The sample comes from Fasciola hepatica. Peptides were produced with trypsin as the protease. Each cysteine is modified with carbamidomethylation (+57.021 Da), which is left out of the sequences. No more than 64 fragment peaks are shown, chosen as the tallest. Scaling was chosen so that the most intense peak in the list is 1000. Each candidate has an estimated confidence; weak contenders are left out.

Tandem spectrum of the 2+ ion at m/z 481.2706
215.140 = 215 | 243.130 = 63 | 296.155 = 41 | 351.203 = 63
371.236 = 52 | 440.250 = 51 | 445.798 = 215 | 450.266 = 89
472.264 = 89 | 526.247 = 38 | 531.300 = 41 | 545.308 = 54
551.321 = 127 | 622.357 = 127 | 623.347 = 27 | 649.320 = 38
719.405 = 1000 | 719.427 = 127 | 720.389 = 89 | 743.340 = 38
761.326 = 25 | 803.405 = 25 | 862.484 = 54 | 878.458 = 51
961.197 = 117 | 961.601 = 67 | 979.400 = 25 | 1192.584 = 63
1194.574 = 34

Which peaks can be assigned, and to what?
a2 215.140; b2 243.130; y7-H2O^2 351.203; y4 450.266; prec-H2O^2 472.264; y5 551.321; y6 622.357; y7 719.405

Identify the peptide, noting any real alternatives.
ELPATGFVK
Estimated confidence: very high, 99%

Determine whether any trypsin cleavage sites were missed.
No missed cleavages.